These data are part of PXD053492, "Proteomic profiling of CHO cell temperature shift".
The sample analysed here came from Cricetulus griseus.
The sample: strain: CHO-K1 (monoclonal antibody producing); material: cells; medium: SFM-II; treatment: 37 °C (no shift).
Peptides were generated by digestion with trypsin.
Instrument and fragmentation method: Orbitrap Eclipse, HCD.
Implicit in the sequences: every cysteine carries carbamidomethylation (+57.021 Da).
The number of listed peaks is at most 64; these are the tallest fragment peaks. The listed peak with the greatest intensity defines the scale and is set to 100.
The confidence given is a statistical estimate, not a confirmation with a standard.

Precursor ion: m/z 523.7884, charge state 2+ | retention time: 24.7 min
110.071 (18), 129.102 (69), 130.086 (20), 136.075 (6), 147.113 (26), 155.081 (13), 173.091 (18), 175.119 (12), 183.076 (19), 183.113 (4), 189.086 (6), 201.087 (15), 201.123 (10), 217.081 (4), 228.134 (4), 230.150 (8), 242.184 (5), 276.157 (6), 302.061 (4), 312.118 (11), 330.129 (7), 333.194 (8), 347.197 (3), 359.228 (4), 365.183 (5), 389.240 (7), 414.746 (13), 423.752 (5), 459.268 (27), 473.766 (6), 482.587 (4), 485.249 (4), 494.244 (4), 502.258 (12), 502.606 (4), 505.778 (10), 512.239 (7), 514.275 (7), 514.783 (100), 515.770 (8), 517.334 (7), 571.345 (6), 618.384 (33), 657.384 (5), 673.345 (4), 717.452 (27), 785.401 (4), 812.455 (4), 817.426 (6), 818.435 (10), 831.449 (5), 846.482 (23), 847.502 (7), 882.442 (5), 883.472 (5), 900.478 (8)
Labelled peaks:
* 129.102 = y1-H2O
* 130.086 = y1-NH3
* 147.113 = y1
* 173.091 = a2
* 183.076 = b2-H2O
* 183.113 = internal VT-H2O
* 201.087 = b2
* 201.123 = internal VT
* 230.150 = internal TK
* 276.157 = y2
* 312.118 = b3-H2O
* 330.129 = b3
* 359.228 = y6^2+
* 389.240 = y3
* 414.746 = y7-H2O^2+
* 423.752 = y7^2+
* 459.268 = y8^2+
* 512.239 = b5-H2O
* 514.783 = prec-H2O^2+
* 517.334 = y4
* 618.384 = y5
* 717.452 = y6
* 846.482 = y7
* 882.442 = b8-H2O
* 900.478 = b8
Ranking:
* EAEVTKLEK [99%]
Molecular formula: C45H79N11O17
Calculated monoisotopic mass: 1045.5655 Da
Matched intensity: 70%
Order not fixed by the main ion series: none